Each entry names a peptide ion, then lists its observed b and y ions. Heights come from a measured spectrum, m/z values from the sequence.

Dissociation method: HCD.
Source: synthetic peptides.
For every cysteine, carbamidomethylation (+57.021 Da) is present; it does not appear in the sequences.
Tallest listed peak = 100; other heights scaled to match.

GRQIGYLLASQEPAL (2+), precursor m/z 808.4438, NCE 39
132.1019 10 y1+
203.1390 36 y2+
214.1299 12 b2+
300.1918 100 y3+
342.1884 10 b3+
394.7243 5 b7++
429.2344 2 y4+
451.2664 3 b8++
455.2725 7 b4+
486.7849 1 b9++
512.2939 6 b5+
557.2930 1 y5+
675.3573 22 b6+
788.4413 43 b7+
901.5254 28 b8+
972.5625 18 b9+
1059.5946 10 b10+
1187.6531 13 b11+
1316.6957 27 b12+

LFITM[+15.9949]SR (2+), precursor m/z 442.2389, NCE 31
175.1190 4 y1+
261.1598 36 b2+
262.1510 4 y2+
312.1627 2 y5++
385.6969 1 y6++
409.1864 5 y3+
510.2341 59 y4+
622.3269 1 b5+
623.3181 100 y5+
770.3865 26 y6+

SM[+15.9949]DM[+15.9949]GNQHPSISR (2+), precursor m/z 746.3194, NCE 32
175.1190 5 y1+
262.1510 13 y2+
350.1017 4 b3+
462.2671 4 y4+
559.3198 100 y5+
571.7722 13 y10++
629.2856 5 y11++
696.3787 28 y6+
933.3189 7 b8+
995.5017 15 y9+

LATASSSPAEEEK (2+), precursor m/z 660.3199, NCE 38
147.1128 11 y1+
185.1284 55 b2+
276.1554 13 y2+
286.1761 20 b3+
351.6689 5 y6++
405.1980 15 y3+
534.2406 27 y4+
605.2777 10 y5+
702.3304 100 y6+
789.3625 39 y7+
876.3945 29 y8+
963.4266 73 y9+
1034.4636 24 y10+
1135.5114 13 y11+
1206.5485 6 y12+

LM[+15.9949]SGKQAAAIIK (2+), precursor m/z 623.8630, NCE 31
147.1128 76 y1+
260.1969 48 y2+
261.1267 18 b2+
373.2809 7 y3+
437.7262 22 b9++
444.3181 8 y4+
567.3210 22 y11++
586.3923 9 y6+
714.4509 9 y7+
803.4080 30 b8+
874.4451 100 b9+
899.5673 8 y9+
986.5993 64 y10+
987.5292 41 b10+

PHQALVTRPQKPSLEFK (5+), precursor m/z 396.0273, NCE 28
147.1128 30 y1+
182.0924 11 b3++
217.6110 11 b4++
235.1190 99 b2+
274.1530 4 b5++
294.1812 40 y2+
360.7000 48 y6++
363.1775 60 b3+
423.2238 6 y3+
434.2146 87 b4+
444.2541 41 y11+++
477.2769 100 y12+++
514.9716 11 y13+++
536.3079 11 y4+
537.3031 13 y9++
547.2987 16 b5+
615.3537 7 y10++
623.3399 22 y5+
665.8775 50 y11++
715.4117 14 y12++
720.3926 56 y6+

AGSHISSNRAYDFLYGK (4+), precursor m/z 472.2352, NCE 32
129.0659 5 b2+
147.1128 32 y1+
184.1024 3 y3++
204.1343 62 y2+
240.6445 1 y4++
353.1568 16 b4+
367.1976 72 y3+
416.2120 2 y10+++
455.7281 8 b9++
466.2408 16 b5+
480.2816 17 y4+
491.2467 10 b10++
553.2729 2 b6+
557.6144 24 y14+++
572.7783 5 b11++
586.6251 6 y15+++
605.6322 28 y16+++
623.8144 4 y10++
627.3501 9 y5+
630.2918 100 b12++
667.3304 7 y11++
703.8260 23 b13++
710.8464 31 y12++
742.3770 3 y6+
767.3884 26 y13++
835.9179 2 y14++
905.4404 1 y7+
1259.5763 3 b12+

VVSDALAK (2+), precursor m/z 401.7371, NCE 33
147.1128 8 y1+
199.1441 17 b2+
218.1499 13 y2+
331.2340 6 y3+
352.2029 2 y7++
402.2711 6 y4+
517.2980 3 y5+
604.3301 100 y6+
703.3985 29 y7+